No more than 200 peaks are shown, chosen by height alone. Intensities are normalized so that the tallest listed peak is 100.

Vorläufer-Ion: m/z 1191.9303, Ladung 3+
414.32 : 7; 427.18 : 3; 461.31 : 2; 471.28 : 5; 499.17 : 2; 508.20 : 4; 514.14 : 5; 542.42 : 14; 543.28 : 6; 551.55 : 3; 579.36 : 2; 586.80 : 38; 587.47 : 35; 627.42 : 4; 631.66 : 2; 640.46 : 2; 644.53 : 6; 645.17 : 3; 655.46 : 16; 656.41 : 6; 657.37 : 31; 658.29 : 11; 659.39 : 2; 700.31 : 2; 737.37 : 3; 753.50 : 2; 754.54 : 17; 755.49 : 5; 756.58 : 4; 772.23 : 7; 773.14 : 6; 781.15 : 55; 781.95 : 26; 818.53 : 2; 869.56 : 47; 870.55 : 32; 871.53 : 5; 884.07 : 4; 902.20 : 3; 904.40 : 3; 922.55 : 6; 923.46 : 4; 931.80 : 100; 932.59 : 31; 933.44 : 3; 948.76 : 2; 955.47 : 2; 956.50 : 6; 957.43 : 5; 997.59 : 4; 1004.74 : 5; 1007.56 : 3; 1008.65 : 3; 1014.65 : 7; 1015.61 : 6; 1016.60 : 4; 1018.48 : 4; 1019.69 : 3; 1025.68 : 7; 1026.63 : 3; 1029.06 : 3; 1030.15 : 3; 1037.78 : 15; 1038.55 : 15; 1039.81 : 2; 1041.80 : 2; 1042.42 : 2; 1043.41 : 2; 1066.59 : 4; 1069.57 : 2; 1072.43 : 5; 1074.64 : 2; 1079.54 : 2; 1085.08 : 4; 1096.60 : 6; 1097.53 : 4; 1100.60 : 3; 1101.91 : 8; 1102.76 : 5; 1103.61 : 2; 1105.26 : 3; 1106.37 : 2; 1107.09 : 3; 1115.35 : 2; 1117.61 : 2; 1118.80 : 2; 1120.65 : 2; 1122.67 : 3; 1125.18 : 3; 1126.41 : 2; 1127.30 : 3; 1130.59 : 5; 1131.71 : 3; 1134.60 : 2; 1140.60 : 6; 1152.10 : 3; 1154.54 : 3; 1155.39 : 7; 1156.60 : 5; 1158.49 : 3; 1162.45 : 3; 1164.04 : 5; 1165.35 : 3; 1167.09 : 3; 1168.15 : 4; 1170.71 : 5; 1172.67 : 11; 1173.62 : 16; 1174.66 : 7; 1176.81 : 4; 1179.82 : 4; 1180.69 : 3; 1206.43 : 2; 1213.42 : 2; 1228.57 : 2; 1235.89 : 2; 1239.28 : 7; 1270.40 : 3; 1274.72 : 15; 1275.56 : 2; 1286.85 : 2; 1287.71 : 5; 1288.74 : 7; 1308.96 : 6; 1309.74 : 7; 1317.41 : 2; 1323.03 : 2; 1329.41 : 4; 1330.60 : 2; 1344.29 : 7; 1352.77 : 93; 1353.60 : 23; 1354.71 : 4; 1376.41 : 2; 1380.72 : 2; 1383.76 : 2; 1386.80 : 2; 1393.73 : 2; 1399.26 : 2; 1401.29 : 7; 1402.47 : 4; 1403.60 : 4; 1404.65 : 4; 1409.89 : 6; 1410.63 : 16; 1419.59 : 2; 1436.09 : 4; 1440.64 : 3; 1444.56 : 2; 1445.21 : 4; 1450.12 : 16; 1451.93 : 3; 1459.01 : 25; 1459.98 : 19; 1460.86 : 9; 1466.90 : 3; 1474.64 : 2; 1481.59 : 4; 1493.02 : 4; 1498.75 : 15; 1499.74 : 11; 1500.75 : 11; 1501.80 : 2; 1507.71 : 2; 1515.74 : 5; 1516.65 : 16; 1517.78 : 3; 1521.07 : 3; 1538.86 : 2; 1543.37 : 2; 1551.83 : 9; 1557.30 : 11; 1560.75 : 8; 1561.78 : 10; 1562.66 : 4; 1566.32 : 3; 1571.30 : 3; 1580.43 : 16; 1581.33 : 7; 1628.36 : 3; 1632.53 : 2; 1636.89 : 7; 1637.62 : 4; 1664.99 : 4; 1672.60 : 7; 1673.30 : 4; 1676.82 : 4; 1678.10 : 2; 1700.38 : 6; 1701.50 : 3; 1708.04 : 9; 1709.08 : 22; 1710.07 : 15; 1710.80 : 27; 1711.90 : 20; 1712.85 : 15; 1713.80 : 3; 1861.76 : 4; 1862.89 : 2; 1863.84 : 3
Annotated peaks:
- y4+, 461.31
- y6+, 657.37
- y7+, 1014.65
- y9+, 1172.67
- y9++, 586.80
- y10+, 1287.71
- y12+, 1560.75
- y12++, 781.15
- y14++, 931.80
- y16++, 1037.78
- y23++, 1352.77
- y24++, 1410.63
- y26++, 1516.65
- b2+, 414.32
- b3+, 471.28
- b4+, 542.42
- b5+, 655.46
- b6+, 754.54
- b7+, 869.56
- b8+, 956.50
- b10+, 1130.59
- b24++, 1459.01
- b26++, 1557.30
- b25-H2O++, 1498.75
- b5+ 13C, 656.41
- y6+ 13C, 658.29
- b6+ 13C, 755.49
- b7+ 13C, 870.55
- b10+ 13C, 1131.71
Peptide call: [+229.1629]-ALGALVDSCAPGLCPDWDSWDASK[+229.1629]PVTNAR (prob. 0.99)
Molecular formula: C151[13C]8H247N39[15N]2O48S2; Theoretical neutral mass: 3572.7798 Da; Mass error: -3.0 ppm; Explained intensity: 41%; Bonds covered: 16 of 29; Precursor neutral mass: 3572.769 Da; Order not fixed by the main ion series: A1-L2, C9-A10, P11-C14, P15-D16, W17-D18, S19-W20, A22-S23, P25-V26, T27-R30

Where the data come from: The sample analysed here came from Homo sapiens. Recorded for this sample: fraction: 17. The proteins were cleaved with trypsin. Mass spectrometer: Orbitrap Fusion Lumos. Fragmentation method: CID. Expect fragment mass errors of up to 0.5 m/z.